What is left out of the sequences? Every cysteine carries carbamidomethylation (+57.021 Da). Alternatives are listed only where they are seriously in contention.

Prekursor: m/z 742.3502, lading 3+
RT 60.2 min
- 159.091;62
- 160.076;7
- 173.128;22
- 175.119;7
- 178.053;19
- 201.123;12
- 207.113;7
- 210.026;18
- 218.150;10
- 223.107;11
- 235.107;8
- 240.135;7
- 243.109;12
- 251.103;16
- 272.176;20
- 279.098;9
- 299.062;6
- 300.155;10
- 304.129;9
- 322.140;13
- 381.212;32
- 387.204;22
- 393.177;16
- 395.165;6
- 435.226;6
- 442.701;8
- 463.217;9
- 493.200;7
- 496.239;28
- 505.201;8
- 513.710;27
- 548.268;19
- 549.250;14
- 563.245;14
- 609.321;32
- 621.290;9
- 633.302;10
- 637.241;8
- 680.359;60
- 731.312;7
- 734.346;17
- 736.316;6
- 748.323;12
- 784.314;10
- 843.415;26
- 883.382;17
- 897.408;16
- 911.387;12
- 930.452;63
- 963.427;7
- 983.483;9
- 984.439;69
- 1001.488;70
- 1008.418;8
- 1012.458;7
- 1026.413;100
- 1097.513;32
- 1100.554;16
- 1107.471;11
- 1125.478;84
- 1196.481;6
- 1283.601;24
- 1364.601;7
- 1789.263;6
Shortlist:
#1 GGQFDKDYDVVASYAIDYAK [99%]
Error: -1.6 ppm
Intensity explained: 60%
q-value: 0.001
Order not shown by the fragments: G1-Q3, F4-D5, A19-K20
Annotated peaks:
- 159.091;62 = n/a
- 160.076;7 = n/a
- 173.128;22 = n/a
- 175.119;7 = n/a
- 178.053;19 = n/a
- 201.123;12 = y2-17
- 207.113;7 = int. YA-28
- 210.026;18 = n/a
- 218.150;10 = y2
- 223.107;11 = int. SY-28
- 235.107;8 = int. YA
- 240.135;7 = n/a
- 243.109;12 = b3
- 251.103;16 = int. SY
- 272.176;20 = n/a
- 279.098;9 = int. DY
- 299.062;6 = n/a
- 300.155;10 = int. AID
- 304.129;9 = int. ASY-18
- 322.140;13 = int. ASY
- 381.212;32 = y3
- 387.204;22 = n/a
- 393.177;16 = int. ASYA
- 395.165;6 = n/a
- 435.226;6 = n/a
- 442.701;8 = n/a
- 463.217;9 = int. YAID
- 493.200;7 = n/a
- 496.239;28 = y4
- 505.201;8 = b5
- 513.710;27 = b9(2+)
- 548.268;19 = n/a
- 549.250;14 = n/a
- 563.245;14 = b10(2+)
- 609.321;32 = y5
- 621.290;9 = n/a
- 633.302;10 = b6
- 637.241;8 = n/a
- 680.359;60 = y6
- 731.312;7 = n/a
- 734.346;17 = n/a
- 736.316;6 = n/a
- 748.323;12 = b7
- 784.314;10 = n/a
- 843.415;26 = y7
- 883.382;17 = n/a
- 897.408;16 = n/a
- 911.387;12 = b8
- 930.452;63 = y8
- 963.427;7 = n/a
- 983.483;9 = y9-18
- 984.439;69 = n/a
- 1001.488;70 = y9
- 1008.418;8 = n/a
- 1012.458;7 = n/a
- 1026.413;100 = b9
- 1097.513;32 = n/a
- 1100.554;16 = y10
- 1107.471;11 = b10-18
- 1125.478;84 = b10
- 1196.481;6 = n/a
- 1283.601;24 = n/a
- 1364.601;7 = b13-18
- 1789.263;6 = n/a

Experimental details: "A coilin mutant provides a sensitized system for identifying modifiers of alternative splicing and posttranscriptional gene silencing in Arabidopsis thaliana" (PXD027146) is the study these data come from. Source species: Arabidopsis thaliana. The sample: strain: Col-0; material: seedlings; time: 2 weeks old. Proteolysis: trypsin. Peptides were fragmented with HCD and the spectra were recorded on Q Exactive.